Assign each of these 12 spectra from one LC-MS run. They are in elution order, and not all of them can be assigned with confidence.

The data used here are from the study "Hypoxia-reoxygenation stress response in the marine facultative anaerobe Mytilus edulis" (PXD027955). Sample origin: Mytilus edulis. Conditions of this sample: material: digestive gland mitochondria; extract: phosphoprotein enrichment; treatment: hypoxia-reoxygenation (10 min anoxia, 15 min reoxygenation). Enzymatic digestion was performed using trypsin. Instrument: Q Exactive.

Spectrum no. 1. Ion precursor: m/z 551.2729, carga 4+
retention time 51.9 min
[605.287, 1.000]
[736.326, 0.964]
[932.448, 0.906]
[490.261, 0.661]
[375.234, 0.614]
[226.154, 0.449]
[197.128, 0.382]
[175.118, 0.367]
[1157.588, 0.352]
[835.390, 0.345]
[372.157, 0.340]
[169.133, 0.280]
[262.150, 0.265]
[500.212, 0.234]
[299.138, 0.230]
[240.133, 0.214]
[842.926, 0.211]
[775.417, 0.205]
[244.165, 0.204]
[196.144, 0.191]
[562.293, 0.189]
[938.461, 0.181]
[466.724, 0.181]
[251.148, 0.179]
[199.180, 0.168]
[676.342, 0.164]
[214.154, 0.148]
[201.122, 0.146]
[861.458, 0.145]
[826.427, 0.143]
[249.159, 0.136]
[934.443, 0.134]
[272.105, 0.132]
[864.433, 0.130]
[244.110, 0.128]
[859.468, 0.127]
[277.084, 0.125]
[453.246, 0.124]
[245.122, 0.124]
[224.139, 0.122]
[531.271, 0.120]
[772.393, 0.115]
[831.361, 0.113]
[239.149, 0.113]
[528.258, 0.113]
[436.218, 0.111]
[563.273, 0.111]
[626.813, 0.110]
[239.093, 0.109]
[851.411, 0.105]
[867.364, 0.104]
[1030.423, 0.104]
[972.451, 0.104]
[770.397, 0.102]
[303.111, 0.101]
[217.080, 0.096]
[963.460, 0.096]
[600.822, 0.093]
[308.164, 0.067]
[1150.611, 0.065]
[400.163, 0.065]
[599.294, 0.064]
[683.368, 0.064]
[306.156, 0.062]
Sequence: QLM[Oxidation]EPC[Propionamide]QKPKPVMDDLSR (70%) or another sequence or form (30%)
Peak annotations: y5 = 605.287; y6 = 736.326; y8 = 932.448; y4 = 490.261; y3 = 375.234; int(KP) = 226.154; int(PV) = 197.128; y1 = 175.118; y10 = 1157.588; y7 = 835.390; b3-17 = 372.157; int(PV-28) = 169.133; y2 = 262.150; b4-18 = 500.212; y14(2+) = 842.926; y8(2+) = 466.724; a2 = 214.154; int(LS) = 201.122; int(PC[Propionamide]) = 272.105; int(PC[Propionamide]-28) = 244.110; int(M[Oxidation]E) = 277.084; y2-17 = 245.122; b2-18 = 224.139; int(PC[Propionamide]QK) = 528.258; b10-18(2+) = 626.813; y16-17(2+) = 972.451; int(C[Propionamide]Q) = 303.111; int(PC[Propionamide]Q) = 400.163

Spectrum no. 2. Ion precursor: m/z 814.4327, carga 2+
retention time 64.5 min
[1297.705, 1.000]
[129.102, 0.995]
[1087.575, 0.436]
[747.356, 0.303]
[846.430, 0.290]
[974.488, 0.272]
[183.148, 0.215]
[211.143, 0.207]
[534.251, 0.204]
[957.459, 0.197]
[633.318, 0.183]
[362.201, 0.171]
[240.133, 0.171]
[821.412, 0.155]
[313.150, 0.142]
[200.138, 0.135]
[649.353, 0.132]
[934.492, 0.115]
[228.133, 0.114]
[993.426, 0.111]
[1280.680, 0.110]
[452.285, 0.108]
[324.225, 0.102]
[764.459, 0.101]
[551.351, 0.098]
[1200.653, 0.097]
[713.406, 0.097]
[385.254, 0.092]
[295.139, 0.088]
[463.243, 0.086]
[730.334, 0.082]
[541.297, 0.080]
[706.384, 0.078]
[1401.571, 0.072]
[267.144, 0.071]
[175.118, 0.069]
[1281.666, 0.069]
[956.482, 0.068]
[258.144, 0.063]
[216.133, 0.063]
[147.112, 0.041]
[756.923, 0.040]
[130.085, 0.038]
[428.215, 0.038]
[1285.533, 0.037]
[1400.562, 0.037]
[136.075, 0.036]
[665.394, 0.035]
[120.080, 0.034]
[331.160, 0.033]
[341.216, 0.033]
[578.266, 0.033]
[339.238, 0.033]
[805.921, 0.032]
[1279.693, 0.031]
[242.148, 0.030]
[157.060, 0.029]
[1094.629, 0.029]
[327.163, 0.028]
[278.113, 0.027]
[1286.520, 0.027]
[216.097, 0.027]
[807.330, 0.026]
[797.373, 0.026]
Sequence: N[Deamidated]SKPIIQVNVGDSQK (99%)
Backbone bonds with an ion: 12 of 14
Peak annotations: y12 = 1297.705; y1-18 = 129.102; y10 = 1087.575; y7 = 747.356; y8 = 846.430; y9 = 974.488; int(PI-28) = 183.148; int(PI) = 211.143; y5 = 534.251; y9-17 = 957.459; y6 = 633.318; y3 = 362.201; b3-18 = 313.150; int(QV-28) = 200.138; y12(2+) = 649.353; int(QV) = 228.133; y12-17 = 1280.680; int(PIIQ) = 452.285; int(PII) = 324.225; int(PIIQV) = 551.351; y11 = 1200.653; y13(2+) = 713.406; y7-17 = 730.334; b5 = 541.297; y9-18 = 956.482; y2-17 = 258.144; int(SK) = 216.133; y1 = 147.112; y14(2+) = 756.923; y1-17 = 130.085; b4 = 428.215; int(PIIQVN) = 665.394; b3 = 331.160; int(IQV) = 341.216; int(KPI) = 339.238; p-17(2+) = 805.921; y12-18 = 1279.693; int(IQ) = 242.148; b10 = 1094.629; int(SQ) = 216.097

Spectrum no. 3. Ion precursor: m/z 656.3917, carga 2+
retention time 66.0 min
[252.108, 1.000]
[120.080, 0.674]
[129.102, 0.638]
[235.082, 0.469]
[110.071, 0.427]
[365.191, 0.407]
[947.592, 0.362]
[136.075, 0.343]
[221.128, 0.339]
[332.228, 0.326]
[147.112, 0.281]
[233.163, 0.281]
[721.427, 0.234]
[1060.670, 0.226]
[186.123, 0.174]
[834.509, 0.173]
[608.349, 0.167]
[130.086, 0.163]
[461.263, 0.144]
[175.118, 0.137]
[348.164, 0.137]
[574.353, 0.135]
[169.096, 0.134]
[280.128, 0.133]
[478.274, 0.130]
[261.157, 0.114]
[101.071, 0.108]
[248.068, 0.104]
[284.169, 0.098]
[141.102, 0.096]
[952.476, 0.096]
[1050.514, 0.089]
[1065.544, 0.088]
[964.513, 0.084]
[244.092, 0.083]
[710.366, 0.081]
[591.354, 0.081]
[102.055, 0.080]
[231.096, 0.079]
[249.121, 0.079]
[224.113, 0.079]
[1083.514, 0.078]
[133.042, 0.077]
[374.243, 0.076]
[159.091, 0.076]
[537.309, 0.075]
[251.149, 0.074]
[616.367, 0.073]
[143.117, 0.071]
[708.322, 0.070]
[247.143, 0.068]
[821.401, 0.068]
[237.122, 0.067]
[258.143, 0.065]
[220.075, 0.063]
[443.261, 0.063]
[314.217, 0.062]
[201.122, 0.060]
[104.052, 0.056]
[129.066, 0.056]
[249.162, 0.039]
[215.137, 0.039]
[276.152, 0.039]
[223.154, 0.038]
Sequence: NHILLFLEK[Carbamidomethyl]K (75%) or another sequence or form (25%)
Peak annotations: b2 = 252.108; imm(F) = 120.080; y1-18 = 129.102; b2-17 = 235.082; imm(H) = 110.071; b3 = 365.191; y7 = 947.592; y2 = 332.228; y1 = 147.112; int(LF-28) = 233.163; y5 = 721.427; y8 = 1060.670; y6 = 834.509; y1-17 = 130.086; y3 = 461.263; b3-17 = 348.164; y4 = 574.353; b4 = 478.274; int(LF) = 261.157; b5 = 591.354; imm(E) = 102.055; a2 = 224.113; int(LLF) = 374.243; int(HI) = 251.149; y3-18 = 443.261; y2-18 = 314.217; int(HI-28) = 223.154

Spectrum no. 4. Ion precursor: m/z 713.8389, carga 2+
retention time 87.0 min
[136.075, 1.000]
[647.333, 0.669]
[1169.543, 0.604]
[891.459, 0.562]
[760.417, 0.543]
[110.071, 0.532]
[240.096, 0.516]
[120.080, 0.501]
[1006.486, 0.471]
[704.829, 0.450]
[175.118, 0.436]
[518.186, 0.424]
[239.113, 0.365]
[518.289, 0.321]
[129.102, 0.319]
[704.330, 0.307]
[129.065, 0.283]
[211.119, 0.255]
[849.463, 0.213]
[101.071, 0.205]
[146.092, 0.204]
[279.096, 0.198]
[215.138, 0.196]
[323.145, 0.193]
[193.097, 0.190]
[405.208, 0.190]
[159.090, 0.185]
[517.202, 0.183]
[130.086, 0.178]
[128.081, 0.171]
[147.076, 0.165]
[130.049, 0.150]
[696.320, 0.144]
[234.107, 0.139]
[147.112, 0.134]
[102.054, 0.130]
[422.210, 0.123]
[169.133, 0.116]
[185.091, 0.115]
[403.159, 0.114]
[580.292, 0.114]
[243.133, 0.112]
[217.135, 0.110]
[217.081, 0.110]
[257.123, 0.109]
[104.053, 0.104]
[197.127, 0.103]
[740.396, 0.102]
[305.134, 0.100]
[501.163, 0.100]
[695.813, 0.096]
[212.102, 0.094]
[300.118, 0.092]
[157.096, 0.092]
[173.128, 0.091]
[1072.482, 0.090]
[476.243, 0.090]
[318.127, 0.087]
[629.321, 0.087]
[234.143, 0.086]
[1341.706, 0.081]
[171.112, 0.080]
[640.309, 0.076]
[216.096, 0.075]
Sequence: QQYDMIELTER as its M+1 isotope (99%)
Backbone bonds with an ion: 8 of 10
Peak annotations: imm(Y) = 136.075; y5 = 647.333; y9 = 1169.543; y7 = 891.459; y6 = 760.417; b2-17 = 240.096; y8 = 1006.486; p-18(2+) iso1 = 704.829; y1 = 175.118; b4-17 = 518.186; b2-18 = 239.113; y4 = 518.289; p-18(2+) = 704.330; a1 = 101.071; int(YD) = 279.096; int(LT) = 215.138; y3 = 405.208; b4-18 = 517.202; imm(E) = 102.054; b3-17 = 403.159; int(IE) = 243.133; b2 = 257.123; imm(M) = 104.053; int(LT-18) = 197.127; y5-18 = 629.321

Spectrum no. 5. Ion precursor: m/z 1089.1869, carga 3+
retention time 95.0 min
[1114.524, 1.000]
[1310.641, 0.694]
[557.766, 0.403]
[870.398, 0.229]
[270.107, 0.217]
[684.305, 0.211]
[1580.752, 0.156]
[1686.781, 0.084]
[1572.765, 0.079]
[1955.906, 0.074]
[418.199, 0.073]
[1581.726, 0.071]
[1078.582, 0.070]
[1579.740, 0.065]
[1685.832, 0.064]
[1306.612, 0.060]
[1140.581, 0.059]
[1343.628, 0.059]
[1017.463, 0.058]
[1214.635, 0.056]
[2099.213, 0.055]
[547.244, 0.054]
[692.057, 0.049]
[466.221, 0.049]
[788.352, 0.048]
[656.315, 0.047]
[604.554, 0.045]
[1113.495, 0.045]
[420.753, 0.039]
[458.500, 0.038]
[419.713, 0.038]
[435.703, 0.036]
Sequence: N[Deamidated]VLTQSWQEKEVENPGDPVPFSVHEQDR (45%) or NVLTQ[Deamidated]SWQEKEVENPGDPVPFSVHEQDR (10%) or NVLTQSWQEKEVENPGDPVPFSVHEQDR as its M+1 isotope (10%) or NVLTQSWQ[Deamidated]EKEVENPGDPVPFSVHEQDR (10%) or another sequence or form (25%)
Peak annotations for the first candidate: y9 = 1114.524; y11 = 1310.641; y9(2+) = 557.766; y7 = 870.398; int(PGD) = 270.107; y5 = 684.305; b14 = 1686.781; b13 = 1572.765; b17 = 1955.906; y3 = 418.199; y14 = 1579.740; y8 = 1017.463; y4 = 547.244; y7(2+) = 435.703

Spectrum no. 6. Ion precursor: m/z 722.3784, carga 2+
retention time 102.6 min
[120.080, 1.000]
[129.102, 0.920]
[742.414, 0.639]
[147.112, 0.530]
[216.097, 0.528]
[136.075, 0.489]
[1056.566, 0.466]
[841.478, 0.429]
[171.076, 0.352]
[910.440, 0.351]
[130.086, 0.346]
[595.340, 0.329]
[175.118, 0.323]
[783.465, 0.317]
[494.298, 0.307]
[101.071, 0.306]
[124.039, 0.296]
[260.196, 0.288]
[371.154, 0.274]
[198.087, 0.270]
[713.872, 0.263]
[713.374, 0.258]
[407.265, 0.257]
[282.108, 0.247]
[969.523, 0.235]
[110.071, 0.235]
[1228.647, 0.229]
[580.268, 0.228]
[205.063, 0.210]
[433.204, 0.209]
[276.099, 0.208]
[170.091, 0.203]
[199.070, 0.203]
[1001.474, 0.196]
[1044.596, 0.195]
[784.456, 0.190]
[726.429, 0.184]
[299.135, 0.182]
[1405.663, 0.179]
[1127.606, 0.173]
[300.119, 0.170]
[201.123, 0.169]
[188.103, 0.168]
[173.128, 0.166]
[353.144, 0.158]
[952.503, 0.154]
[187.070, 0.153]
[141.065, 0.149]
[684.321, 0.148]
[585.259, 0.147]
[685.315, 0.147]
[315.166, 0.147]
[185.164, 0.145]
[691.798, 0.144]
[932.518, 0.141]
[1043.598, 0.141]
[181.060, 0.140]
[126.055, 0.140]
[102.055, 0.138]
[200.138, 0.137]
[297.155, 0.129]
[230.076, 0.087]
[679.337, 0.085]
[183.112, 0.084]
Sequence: unknown

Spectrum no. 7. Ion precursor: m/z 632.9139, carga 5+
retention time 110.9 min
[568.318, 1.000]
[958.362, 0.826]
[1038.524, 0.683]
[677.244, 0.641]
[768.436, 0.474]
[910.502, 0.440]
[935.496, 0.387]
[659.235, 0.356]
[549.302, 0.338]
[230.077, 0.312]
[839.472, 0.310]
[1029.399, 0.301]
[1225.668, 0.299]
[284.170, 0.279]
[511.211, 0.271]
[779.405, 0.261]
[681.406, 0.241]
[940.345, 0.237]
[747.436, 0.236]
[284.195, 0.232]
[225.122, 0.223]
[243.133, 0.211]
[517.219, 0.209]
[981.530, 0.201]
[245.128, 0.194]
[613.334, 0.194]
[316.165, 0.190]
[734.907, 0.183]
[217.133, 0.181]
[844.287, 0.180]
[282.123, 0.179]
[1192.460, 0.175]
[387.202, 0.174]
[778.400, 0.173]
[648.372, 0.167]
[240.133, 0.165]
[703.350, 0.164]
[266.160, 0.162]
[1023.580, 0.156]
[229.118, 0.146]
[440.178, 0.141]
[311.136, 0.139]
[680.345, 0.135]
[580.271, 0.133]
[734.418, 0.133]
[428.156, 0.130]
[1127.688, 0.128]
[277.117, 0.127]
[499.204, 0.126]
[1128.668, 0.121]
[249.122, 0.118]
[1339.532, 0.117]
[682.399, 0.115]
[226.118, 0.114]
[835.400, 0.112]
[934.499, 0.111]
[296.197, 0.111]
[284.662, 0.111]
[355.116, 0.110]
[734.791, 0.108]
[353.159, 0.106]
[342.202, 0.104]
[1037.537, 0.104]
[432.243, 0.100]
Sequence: ELGNDWQDKLESFDEKPFAAASIGQVHK as its M+1 isotope (85%) or another sequence or form (15%)
Backbone bonds with an ion: 10 of 27 | Protein: ADCK (MEDL_39351, A0A8S3SXF7) | Residues: 497-524
Peak annotations: y5 = 568.318; y7 = 768.436; y9 = 910.502; y8 = 839.472; y12 = 1225.668; y2 = 284.170; b5-18 = 511.211; y6 = 681.406; b2-18 = 225.122; b2 = 243.133; y10 = 981.530; y12(2+) = 613.334; int(PFA) = 316.165; int(PFAA) = 387.202; y2-18 = 266.160; y5(2+) = 284.662; y19(2+) = 1037.537

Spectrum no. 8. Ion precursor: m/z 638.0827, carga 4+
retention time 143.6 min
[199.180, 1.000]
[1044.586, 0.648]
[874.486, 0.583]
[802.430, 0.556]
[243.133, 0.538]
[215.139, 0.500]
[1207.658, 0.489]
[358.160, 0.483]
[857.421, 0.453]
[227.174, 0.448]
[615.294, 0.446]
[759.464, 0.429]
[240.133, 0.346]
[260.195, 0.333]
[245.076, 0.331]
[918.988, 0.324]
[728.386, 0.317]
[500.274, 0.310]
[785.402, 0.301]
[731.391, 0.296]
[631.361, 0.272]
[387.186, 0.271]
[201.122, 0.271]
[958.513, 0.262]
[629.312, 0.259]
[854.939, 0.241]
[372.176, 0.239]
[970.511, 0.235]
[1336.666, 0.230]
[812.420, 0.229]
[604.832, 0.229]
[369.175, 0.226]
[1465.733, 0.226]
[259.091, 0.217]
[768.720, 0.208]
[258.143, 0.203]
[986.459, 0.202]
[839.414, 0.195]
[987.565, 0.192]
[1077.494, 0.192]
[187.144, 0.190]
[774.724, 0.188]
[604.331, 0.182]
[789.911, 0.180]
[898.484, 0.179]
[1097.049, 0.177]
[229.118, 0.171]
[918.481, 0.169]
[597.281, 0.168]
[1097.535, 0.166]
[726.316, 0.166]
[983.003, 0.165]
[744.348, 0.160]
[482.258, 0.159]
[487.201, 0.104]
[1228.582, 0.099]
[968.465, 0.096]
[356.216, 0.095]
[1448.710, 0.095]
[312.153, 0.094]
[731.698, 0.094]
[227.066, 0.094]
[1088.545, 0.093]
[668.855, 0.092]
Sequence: ILEDIEKEIEEYGLDKEEILK as its M+1 isotope (90%)
Backbone bonds with an ion: 16 of 20 | Protein: Small ribosomal subunit protein uS15m (MEDL_26192, A0A8S3S193) | Residues: 264-284
Peak annotations: a2 = 199.180; y9 = 1044.586; y7 = 874.486; int(LE) = 243.133; int(LE-28) = 215.139; y10 = 1207.658; int(LED) = 358.160; b2 = 227.174; y6 = 759.464; int(EK-18) = 240.133; y2 = 260.195; int(ED) = 245.076; y15(2+) iso1 = 918.988; y5 = 631.361; int(EKE) = 387.186; int(DI-28) = 201.122; int(EIE) = 372.176; b8 = 970.511; y20(3+) = 812.420; y10(2+) iso1 = 604.832; int(EKE-18) = 369.175; y12 = 1465.733; int(EE) = 259.091; int(EK) = 258.143; y8 = 987.565; y3(2+) = 187.144; y19(3+) = 774.724; y10(2+) = 604.331; y13(2+) = 789.911; y18(2+) = 1097.049; int(DI) = 229.118; y15(2+) = 918.481; y16(2+) = 983.003; b12-17(2+) = 744.348; int(EDIE) = 487.201; b3 = 356.216; y12-17 = 1448.710; y18(3+) = 731.698; int(ED-18) = 227.066; b18(2+) = 1088.545; y11(2+) = 668.855

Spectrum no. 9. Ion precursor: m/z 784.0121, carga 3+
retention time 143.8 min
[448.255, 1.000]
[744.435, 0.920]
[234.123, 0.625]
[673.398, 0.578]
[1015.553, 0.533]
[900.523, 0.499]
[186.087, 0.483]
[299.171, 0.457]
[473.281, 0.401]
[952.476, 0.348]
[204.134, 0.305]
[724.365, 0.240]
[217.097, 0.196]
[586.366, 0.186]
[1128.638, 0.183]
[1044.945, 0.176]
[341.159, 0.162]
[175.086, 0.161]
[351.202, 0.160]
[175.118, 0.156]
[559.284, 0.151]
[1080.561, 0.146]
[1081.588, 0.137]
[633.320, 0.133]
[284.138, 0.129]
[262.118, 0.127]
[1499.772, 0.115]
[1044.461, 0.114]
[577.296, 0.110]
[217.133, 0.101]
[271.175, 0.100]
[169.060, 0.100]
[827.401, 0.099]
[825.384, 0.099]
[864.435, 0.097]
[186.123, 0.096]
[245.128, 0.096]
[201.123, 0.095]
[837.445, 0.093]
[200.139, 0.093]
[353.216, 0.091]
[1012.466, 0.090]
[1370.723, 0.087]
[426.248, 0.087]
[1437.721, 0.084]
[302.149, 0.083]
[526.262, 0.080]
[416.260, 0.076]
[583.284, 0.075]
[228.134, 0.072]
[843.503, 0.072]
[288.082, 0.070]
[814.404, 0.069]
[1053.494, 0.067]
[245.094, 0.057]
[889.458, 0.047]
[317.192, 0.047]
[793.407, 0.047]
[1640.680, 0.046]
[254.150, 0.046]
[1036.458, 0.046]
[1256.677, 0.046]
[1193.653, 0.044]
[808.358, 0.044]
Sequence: NFGDDM[Oxidation]SEDELKDIFEPFGK as its M+1 isotope (99%)
Backbone bonds with an ion: 12 of 19
Peak annotations: y4 = 448.255; a2 = 234.123; y8 = 952.476; y2 = 204.134; y6 = 724.365; y3 = 351.202; y5-18 = 559.284; y9 = 1080.561; b2 = 262.118; y18(2+) = 1044.461; y5 = 577.296; y14(2+) = 827.401; y2-18 = 186.123; y7 = 837.445; y12 = 1437.721; int(PFG) = 302.149; int(GDD) = 288.082; b2-17 = 245.094; y10 = 1193.653

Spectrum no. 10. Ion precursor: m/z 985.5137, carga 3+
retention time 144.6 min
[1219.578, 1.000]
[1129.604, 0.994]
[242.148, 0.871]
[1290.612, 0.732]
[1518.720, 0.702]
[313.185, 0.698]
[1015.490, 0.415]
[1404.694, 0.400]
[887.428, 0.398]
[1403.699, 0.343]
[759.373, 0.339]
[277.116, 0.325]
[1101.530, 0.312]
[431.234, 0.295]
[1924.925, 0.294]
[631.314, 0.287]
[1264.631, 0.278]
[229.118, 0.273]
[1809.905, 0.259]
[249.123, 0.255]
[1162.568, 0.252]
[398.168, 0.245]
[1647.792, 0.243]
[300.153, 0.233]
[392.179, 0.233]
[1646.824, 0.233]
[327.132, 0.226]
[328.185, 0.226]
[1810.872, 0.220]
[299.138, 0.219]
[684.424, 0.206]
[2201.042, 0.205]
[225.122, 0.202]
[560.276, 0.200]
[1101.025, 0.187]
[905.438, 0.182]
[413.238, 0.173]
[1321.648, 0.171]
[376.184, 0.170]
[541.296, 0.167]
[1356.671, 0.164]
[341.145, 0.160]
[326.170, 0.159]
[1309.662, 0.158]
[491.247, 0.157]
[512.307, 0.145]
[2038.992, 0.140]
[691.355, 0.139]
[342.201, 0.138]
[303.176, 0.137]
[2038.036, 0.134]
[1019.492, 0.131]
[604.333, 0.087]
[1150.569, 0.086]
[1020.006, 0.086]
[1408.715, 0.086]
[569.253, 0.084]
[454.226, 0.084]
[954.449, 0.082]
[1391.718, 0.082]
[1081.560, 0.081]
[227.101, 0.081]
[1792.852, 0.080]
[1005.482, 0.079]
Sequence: LQAIDLVYIDYKDLAGFQQQAEQGAR as its M+1 isotope (99%)
Backbone bonds with an ion: 22 of 25 | Protein: Citramalyl-CoA lyase, mitochondrial (MEDL_57689, A0A8S3US95) | Residues: 336-361
Peak annotations: y11 = 1219.578; b2 = 242.148; y12 = 1290.612; y14 = 1518.720; b3 = 313.185; y9 = 1015.490; y13 iso1 = 1404.694; y8 = 887.428; y13 = 1403.699; y7 = 759.373; y19(2+) iso1 = 1101.530; y4 = 431.234; y17 = 1924.925; y6 = 631.314; y22(2+) = 1264.631; int(ID) = 229.118; y16 = 1809.905; y10 = 1162.568; int(AID) = 300.153; int(YID) = 392.179; y15 = 1646.824; int(DLV) = 328.185; y19 = 2201.042; b2-17 = 225.122; y5 = 560.276; y19(2+) = 1101.025; y16(2+) = 905.438; int(AIDL) = 413.238; b5 = 541.296; y24(2+) = 1356.671; int(DLVY) = 491.247; int(IDL) = 342.201; y3 = 303.176; y18(2+) = 1019.492; y20(2+) = 1150.569; y17-17(2+) = 954.449; y16-17 = 1792.852

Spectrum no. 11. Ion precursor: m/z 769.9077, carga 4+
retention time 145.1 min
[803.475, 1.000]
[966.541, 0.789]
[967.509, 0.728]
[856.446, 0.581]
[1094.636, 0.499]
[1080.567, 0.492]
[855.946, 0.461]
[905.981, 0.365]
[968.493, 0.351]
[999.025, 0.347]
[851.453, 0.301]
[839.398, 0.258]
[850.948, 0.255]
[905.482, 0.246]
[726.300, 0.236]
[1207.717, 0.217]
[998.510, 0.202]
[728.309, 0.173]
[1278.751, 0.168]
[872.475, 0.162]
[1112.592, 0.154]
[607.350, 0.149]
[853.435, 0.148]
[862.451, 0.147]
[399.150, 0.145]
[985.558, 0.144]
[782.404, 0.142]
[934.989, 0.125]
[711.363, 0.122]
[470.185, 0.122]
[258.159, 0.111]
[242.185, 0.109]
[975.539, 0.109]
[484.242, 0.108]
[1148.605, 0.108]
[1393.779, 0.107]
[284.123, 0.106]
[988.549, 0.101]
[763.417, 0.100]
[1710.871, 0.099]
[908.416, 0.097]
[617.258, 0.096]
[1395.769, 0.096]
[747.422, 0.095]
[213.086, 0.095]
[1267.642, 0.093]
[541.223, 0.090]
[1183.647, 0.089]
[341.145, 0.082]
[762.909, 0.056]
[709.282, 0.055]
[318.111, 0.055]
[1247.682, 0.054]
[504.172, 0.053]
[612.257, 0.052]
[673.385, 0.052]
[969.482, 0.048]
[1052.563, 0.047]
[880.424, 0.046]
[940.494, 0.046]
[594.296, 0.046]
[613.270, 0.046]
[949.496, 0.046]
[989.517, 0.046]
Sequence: KIPDGAEAANIWVGEMDALKYPVTAFIR as its M+1 isotope (99%)
Backbone bonds with an ion: 16 of 27 | Protein: Anion exchange protein (MEDL_56177, A0A8S3UE37) | Residues: 286-313
Peak annotations: y7 = 803.475; y8 = 966.541; y15(2+) iso1 = 856.446; y9 = 1094.636; b11 = 1080.567; y15(2+) = 855.946; y16(2+) iso1 = 905.981; y16(2+) = 905.482; y10 = 1207.717; y17(2+) = 998.510; y11 = 1278.751; y5 = 607.350; b9 = 853.435; b8 = 782.404; b7 = 711.363; int(PDGAE) = 470.185; b2 = 242.185; b10(2+) = 484.242; y12 = 1393.779; y13(2+) iso1 = 763.417; y15 = 1710.871; int(PD) = 213.086; int(PDGAEA) = 541.223; int(PDGA) = 341.145; y13(2+) = 762.909; int(GEM) = 318.111; a11 = 1052.563; y8-17 = 949.496; y17-18(2+) = 989.517

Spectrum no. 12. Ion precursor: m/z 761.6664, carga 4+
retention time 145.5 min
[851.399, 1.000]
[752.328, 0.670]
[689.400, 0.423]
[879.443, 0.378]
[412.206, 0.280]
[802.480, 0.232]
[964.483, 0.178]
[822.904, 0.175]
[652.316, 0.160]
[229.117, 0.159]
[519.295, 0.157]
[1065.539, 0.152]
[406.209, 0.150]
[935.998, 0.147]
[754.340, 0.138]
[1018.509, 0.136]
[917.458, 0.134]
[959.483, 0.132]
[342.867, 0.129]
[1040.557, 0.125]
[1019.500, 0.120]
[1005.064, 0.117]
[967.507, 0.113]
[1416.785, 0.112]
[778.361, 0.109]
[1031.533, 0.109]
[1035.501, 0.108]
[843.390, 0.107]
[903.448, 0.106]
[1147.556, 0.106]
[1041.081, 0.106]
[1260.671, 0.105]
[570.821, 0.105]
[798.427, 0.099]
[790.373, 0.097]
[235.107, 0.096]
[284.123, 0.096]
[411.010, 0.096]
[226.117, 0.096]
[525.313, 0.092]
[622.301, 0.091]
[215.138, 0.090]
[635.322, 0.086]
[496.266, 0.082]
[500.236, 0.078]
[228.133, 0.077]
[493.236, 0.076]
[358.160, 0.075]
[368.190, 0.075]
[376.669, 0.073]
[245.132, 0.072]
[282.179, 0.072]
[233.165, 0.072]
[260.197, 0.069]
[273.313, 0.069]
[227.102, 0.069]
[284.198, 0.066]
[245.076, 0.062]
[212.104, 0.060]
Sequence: NASHLDNVLATLDIQQHSLGILGILC[Carbamidomethyl]VK as its M+1 isotope (70%) or NASHLDNVLATLDIQQ[Deamidated]HSLGILGILC[Carbamidomethyl]VK (10%) or NASHLDNVLATLDIQ[Deamidated]QHSLGILGILC[Carbamidomethyl]VK (10%)
The extra dalton could be deamidation or an isotope peak.
Protein: COP9 signalosome complex subunit 3 (MEDL_18929, A0A8S3R702) | Residues: 274-301
Peak annotations for the first candidate: b8 = 851.399; b7 = 752.328; y6 = 689.400; y7 = 802.480; b9 = 964.483; y4 = 519.295; y3 = 406.209; b7(2+) = 376.669; int(VLA) = 284.198